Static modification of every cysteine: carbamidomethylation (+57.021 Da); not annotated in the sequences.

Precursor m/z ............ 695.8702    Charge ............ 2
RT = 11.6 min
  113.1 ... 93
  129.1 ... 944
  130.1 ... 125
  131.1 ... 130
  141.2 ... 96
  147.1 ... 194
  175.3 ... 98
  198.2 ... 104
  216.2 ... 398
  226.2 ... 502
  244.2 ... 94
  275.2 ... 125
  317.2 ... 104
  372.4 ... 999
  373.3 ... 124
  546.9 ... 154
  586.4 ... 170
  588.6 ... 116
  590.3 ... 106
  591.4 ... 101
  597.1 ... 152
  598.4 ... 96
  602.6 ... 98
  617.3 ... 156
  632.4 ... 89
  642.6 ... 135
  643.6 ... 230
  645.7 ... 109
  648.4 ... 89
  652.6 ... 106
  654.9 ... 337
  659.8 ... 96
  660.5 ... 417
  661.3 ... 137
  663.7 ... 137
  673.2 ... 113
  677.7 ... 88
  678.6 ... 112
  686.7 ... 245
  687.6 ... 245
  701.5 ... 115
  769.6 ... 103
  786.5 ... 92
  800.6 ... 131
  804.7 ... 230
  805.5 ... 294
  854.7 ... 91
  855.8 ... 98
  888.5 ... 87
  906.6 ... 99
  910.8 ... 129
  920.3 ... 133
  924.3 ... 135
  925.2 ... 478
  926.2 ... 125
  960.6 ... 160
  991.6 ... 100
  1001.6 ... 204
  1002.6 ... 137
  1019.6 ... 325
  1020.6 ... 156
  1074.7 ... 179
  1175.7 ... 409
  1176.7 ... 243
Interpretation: SKTNCVDTIPKK
Conf.: 99%
Mods: only the fixed ones
Molecular formula: C58H103N17O20S
Share of listed intensity explained: 49%
Bond coverage: 11 of 11
Protein: Uncharacterized protein (A0A913WSA1)
Protein's organism: Exaiptasia diaphana
Neutral mass: 1389.726 Da
Stretches of unproven order: none
Peak annotations: {"129.1": "y1-H2O", "147.1": "y1", "198.2": "b2-H2O", "216.2": "b2", "275.2": "y2", "317.2": "b3", "372.4": "y3", "373.3": "y3 isotope", "586.4": "y5", "588.6": "y10++", "591.4": "b5", "652.6": "y11++", "701.5": "y6", "800.6": "y7", "805.5": "b7", "888.5": "b8-H2O", "906.6": "b8", "960.6": "y8", "991.6": "a9", "1001.6": "b9-H2O", "1019.6": "b9", "1020.6": "b9 isotope", "1074.7": "y9", "1175.7": "y10", "1176.7": "y10 isotope"}

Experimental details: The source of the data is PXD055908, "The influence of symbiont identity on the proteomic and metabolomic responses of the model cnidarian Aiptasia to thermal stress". Taxon: Exaiptasia diaphana. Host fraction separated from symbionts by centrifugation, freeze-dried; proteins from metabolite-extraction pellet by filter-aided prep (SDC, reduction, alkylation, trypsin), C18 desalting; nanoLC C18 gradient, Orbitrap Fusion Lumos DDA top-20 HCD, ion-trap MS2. Sample details: material: host tissue fraction (symbionts removed). Proteins were subjected to digestion with trypsin. Data were collected with HCD fragmentation on Orbitrap Fusion Lumos. Fragment masses are of low resolution, good to about 0.5 m/z.